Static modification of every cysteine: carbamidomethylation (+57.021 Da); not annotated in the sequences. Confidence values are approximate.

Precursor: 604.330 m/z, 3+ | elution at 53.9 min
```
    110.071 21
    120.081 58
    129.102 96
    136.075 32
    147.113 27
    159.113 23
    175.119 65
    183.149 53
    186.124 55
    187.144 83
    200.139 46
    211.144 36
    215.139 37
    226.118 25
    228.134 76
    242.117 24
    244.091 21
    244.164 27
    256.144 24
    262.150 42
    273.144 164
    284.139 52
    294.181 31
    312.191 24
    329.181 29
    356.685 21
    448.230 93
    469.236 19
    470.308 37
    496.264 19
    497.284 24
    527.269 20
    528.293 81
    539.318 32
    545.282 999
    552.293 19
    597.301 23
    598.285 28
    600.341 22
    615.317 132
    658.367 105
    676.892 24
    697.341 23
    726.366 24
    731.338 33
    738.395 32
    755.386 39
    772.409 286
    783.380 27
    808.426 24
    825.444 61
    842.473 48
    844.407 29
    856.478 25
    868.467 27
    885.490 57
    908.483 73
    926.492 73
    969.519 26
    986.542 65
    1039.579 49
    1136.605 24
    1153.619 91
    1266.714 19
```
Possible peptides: {"GKSVNEPLTLNIPWSR": "secure, 98%"}
PTMs: none
Elemental formula: C81H131N23O24
Calculated monoisotopic mass: 1809.9737 Da
Intensity explained: 76%
Bond coverage: 10 of 15
Protein match: Ephexin-1 (NGEF, Q8N5V2)
Location: 95-110
Protein's organism: Homo sapiens
Residues the ladder does not order: G1-K2, S3-P7
Matched peaks: y1 = 175.12, internal PL-CO = 183.15, b2 = 186.12, internal LT-CO = 187.14, internal LN-CO = 200.14, internal PL = 211.14, internal LT = 215.14, internal LN = 228.13, internal NE = 244.09, internal PW-CO = 256.14, y2 = 262.15, y4²⁺ = 273.14, internal PW = 284.14, internal PLT-H2O = 294.18, internal PLT = 312.19, internal TLN = 329.18, b7²⁺ = 356.69, y3 = 448.23, b5-NH3 = 469.24, y4-H2O = 527.27, internal PLTLN = 539.32, y4 = 545.28, b6-H2O = 597.30, b6-NH3 = 598.29, y5 = 658.37, y6-NH3 = 755.39, y6 = 772.41, b8-NH3 = 808.43, b8 = 825.44, y7-NH3 = 868.47, y7 = 885.49, b9-H2O = 908.48, b9 = 926.49, y8-NH3 = 969.52, y8 = 986.54, b10 = 1039.58, b11 = 1153.62, b12 = 1266.71

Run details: The sample was prepared from Homo sapiens. The technique used to fragment the peptides was HCD.